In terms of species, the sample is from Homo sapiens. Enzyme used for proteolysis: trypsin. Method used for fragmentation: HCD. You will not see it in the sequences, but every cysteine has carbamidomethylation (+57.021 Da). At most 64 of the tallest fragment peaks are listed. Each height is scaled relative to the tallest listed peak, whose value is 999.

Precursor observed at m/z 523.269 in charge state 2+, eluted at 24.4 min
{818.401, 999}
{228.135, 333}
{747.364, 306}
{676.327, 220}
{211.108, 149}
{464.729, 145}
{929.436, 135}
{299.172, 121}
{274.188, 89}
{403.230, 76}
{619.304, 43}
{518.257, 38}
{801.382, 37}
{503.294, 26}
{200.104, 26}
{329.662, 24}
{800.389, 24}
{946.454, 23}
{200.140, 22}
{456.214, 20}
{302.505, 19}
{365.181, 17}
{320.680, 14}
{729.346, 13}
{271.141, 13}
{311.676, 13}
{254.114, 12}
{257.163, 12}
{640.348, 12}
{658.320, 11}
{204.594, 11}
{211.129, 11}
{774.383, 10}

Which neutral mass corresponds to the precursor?
Taking the proton mass 1.00728 off the m/z and then multiplying by 2 gives 1044.523 Da.

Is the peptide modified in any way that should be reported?
No, nothing to report.

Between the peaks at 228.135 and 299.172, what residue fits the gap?
For a gap of 71.037, the match is alanine (A), with residue mass 71.037.

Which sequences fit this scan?
VQAAGTDEVR (confidence 0.99)

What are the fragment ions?
200.10 (internal QA), 200.14 (a2), 211.11 (b2-NH3), 228.14 (b2), 257.16 (y2-NH3), 271.14 (internal QAA), 274.19 (y2), 299.17 (b3), 329.66 (y6-H2O^2+), 365.18 (y7-H2O^2+), 403.23 (y3), 464.73 (y9-H2O^2+), 518.26 (y4), 619.30 (y5), 658.32 (y6-H2O), 676.33 (y6), 729.35 (y7-H2O), 747.36 (y7), 800.39 (y8-H2O), 801.38 (y8-NH3), 818.40 (y8), 929.44 (y9-NH3), 946.45 (y9)

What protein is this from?
BTB/POZ domain-containing protein 17 (BTBD17, A6NE02), residues 69 to 78.